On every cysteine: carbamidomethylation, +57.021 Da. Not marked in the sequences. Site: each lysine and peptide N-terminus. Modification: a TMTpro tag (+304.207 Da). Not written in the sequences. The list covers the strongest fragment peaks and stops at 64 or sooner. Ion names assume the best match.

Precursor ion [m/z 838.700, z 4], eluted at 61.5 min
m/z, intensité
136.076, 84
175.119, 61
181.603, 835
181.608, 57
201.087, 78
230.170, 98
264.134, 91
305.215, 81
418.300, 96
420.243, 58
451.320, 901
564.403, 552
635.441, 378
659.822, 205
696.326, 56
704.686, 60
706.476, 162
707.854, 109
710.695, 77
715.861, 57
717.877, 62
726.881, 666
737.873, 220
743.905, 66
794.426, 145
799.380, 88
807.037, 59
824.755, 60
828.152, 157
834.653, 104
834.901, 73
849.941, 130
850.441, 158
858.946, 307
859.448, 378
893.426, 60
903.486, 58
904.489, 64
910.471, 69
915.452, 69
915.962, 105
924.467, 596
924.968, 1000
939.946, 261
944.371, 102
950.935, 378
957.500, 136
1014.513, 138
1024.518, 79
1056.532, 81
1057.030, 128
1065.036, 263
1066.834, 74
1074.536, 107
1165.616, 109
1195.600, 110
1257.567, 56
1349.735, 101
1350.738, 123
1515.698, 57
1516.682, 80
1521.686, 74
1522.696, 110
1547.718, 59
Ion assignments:
m/z 451.320: y1
m/z 564.403: y2
m/z 635.441: y3
m/z 706.476: y4
m/z 418.300: b1
m/z 903.486: b5
m/z 1165.616: b7
m/z 1349.735: b9
m/z 743.905: b10++
m/z 794.426: b11++
m/z 858.946: b12++
m/z 924.467: b13++
m/z 849.941: b12-H2O++
m/z 850.441: b12-NH3++
m/z 915.962: b13-NH3++
m/z 1014.513: b15-H2O++
m/z 1065.036: b16-H2O++
m/z 201.087: internal AE
m/z 136.076: imm(Y)
m/z 305.215: tag ion
m/z 859.448: b12++ 13C
m/z 904.489: b5 13C
m/z 924.968: b13++ 13C
m/z 1350.738: b9 13C
Sequence: LNNQEYVLAHTEMPTTLEGAEAAIK
Match probability: 99%
Chemical formula: C135[13C]14H241N33[15N]4O47S | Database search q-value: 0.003 | From protein: Spectrin beta chain, non-erythrocytic 1 (Sptbn1, Q62261) | Taxon: Mus musculus | Cleavage: one end was not made by the enzyme | Residues whose order the peaks leave open: N2-E5, Y6-V7, L8-A9, P14-E21

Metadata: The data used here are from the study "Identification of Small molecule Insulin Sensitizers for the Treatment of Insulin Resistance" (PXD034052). The analysed material came from Mus musculus. Sample conditions: multiplex: pooled TMTpro-16plex channels of mixed experimental conditions. Proteins were proteolysed with trypsin. Spectra were recorded on Orbitrap Eclipse using HCD fragmentation.